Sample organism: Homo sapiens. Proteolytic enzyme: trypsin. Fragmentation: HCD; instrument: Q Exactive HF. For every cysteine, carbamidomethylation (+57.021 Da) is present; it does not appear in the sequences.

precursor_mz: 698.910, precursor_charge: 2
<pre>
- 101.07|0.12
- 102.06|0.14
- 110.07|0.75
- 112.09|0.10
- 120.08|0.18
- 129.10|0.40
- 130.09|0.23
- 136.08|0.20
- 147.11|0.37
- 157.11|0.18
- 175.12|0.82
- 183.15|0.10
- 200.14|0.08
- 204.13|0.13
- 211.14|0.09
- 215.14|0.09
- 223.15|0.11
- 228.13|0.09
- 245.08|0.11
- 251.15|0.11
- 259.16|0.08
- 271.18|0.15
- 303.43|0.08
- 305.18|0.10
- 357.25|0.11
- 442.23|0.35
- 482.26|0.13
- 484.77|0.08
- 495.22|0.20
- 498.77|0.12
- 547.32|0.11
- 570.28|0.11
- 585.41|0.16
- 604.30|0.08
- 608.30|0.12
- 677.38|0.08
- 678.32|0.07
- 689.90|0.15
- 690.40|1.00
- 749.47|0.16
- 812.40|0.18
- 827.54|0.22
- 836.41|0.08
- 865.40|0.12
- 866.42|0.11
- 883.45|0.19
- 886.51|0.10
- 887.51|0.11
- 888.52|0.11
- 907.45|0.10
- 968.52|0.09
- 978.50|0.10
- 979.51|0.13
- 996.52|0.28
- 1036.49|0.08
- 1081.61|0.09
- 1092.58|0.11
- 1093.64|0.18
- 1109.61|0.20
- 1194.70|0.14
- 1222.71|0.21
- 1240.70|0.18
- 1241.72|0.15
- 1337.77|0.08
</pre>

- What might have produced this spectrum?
  RFHELEAIILR
Confidence in the match: secure, 99%

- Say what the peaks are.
  imm E 102.06, imm H 110.07, imm R-NH3 112.09, imm F 120.08, y(1)-H2O+ 157.11, y(1)+ 175.12, y(2)-NH3+ 271.18, b(7)++ 442.23, b(8)++ 498.77, y(9)++ 547.32, b(4)+ 570.28, y(5)+ 585.41, prec-H2O++ 689.90, prec-NH3++ 690.40, b(6)+ 812.40, y(7)+ 827.54, b(7)-NH3+ 866.42, b(7)+ 883.45, b(8)-H2O+ 978.50, b(8)-NH3+ 979.51, b(8)+ 996.52, a(9)+ 1081.61, b(9)-NH3+ 1092.58, y(9)+ 1093.64, b(9)+ 1109.61, a(10)+ 1194.70, b(10)+ 1222.71, y(10)+ 1240.70

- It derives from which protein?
  CXXC-type zinc finger protein 1 (CXXC1, Q9P0U4), residues 450 to 460.

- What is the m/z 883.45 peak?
  You are looking at b(7)+ at m/z 883.45, which corresponds to the first 7 residues (RFHELEA), charge 1+.

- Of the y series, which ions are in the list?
  y1, y5, y7, y9 and y10.